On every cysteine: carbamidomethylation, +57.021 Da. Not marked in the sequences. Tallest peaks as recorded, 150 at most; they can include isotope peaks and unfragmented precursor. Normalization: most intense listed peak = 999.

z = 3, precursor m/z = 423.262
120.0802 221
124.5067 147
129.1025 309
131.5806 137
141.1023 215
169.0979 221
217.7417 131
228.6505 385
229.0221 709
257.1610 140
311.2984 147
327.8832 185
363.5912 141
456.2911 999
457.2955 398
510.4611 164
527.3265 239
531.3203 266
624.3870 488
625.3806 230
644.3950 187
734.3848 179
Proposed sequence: KTTLSLPAPAIR
Match confidence: high, 90%
Next best: none in contention
Calculated mass: 1266.7660 Da
Protein match: Phospholipid phosphatase 3 (PLPP3, O14495)
Residues: 281-292
Organism: Homo sapiens
Neutral mass: 1266.764 Da
Stretches of unproven order: K1-S5, P9-R12
Peak identities:
141.1023	int PA-CO
169.0979	int PA
228.6505	y4^2
456.2911	y4
457.2955	y4 iso1
527.3265	y5
531.3203	b5
624.3870	y6
644.3950	b6

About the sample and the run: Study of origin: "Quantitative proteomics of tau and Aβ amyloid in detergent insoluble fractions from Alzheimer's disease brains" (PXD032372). Species of origin: Homo sapiens. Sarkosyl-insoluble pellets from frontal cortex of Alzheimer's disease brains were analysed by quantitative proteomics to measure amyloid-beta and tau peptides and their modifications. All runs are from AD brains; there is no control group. Recorded for this sample: material: frontal cortex; clinical group: Alzheimer's disease. The proteins had been digested by Lys-N. The fragmentation method was HCD, and the measurements were made on Orbitrap Eclipse.